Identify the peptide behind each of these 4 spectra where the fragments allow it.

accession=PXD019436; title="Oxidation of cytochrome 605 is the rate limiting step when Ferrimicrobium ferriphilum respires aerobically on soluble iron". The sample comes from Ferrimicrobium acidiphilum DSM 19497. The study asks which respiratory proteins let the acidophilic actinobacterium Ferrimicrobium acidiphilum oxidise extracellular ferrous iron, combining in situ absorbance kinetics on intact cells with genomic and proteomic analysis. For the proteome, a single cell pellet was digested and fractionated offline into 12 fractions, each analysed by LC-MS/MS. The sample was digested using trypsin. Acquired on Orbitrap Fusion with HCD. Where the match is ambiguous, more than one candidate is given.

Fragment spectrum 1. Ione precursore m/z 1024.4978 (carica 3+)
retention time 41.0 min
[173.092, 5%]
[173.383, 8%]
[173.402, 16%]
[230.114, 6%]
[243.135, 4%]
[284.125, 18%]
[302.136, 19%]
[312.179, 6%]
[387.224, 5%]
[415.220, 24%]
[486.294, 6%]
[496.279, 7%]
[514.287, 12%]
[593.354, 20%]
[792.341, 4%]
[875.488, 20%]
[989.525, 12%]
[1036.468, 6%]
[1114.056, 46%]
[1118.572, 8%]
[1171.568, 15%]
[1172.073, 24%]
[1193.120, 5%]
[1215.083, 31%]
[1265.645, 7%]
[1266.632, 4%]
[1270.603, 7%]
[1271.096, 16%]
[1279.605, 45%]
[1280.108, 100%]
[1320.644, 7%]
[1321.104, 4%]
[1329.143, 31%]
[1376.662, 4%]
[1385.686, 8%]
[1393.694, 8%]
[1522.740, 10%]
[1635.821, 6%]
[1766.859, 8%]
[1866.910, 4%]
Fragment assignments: 312.179 y2 +HR, 593.354 y5 +PAI, 875.488 y8 +PAN, 989.525 y9 +N, 1118.572 y10 +E, 1265.645 y11 +F, 1393.694 y12 +Q, 1522.740 y13 +Q(+0.98), 1635.821 y14 +L, 1766.859 y15 +M, 1114.056 y19(2+), 1171.568 y20(2+) +D, 1215.083 y21(2+) +S, 1279.605 y22(2+) +E, 1329.143 y23(2+) +V, 1385.686 y24(2+) +L, 173.092 b2 +AT, 302.136 b3 +E, 415.220 b4 +L, 514.287 b5 +V, 1376.662 y12-NH3, 1270.603 y22-H2O(2+), 1271.096 y22-NH3(2+), 284.125 b3-H2O, 496.279 b5-H2O, 387.224 a4, 486.294 a5, 243.135 int EL, 1172.073 y20(2+) M+1, 1280.108 y22(2+) M+1
Putative IDs:
1. ATELVESDPTYVMLQ(+0.98)QFENPANPAIHR | 0.95
PTMs: deamidation on Q15
Monoisotopic mass: 3070.4706 Da
Neutral mass: 3070.472 Da

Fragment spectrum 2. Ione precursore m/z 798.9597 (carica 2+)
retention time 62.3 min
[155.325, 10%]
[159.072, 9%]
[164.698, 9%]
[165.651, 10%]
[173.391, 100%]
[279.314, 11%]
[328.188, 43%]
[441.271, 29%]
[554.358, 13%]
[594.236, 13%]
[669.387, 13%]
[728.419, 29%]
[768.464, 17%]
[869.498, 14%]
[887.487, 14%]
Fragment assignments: 728.419 y7, 328.188 b3 +DVL, 441.271 b4 +L, 554.358 b5 +L, 669.387 b6 +D, 768.464 b7 +V, 869.498 b8 +T
Putative IDs:
1. DVLLLDVTPLSLGIE | 0.90
PTMs: none
Monoisotopic mass: 1595.9022 Da
Neutral mass: 1595.905 Da

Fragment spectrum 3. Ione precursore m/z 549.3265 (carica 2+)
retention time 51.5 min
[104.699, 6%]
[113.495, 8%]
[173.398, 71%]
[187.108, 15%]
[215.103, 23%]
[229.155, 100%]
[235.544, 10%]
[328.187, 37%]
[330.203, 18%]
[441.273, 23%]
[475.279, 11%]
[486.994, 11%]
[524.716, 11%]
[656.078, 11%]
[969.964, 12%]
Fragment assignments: 229.155 y2 +PL, 330.203 y3 +T, 215.103 b2 +DV, 328.187 b3 +L, 441.273 b4 +L, 187.108 a2
Putative IDs:
1. DVLLLDVTPL | 0.99
PTMs: none
Monoisotopic mass: 1096.6380 Da
Neutral mass: 1096.638 Da

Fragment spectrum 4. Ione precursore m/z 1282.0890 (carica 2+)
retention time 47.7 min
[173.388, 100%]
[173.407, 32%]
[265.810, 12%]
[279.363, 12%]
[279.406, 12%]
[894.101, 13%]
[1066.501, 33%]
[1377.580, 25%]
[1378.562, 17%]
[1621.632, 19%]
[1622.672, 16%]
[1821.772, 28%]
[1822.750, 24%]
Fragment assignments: 1377.580 y11, 1621.632 y13 +ED, 1821.772 y15 +SI
Putative IDs:
1. VDAFPIVSIEDPMAEEDWEGWK | 0.60
2. anything else | 0.40
Neutral mass: 2562.163 Da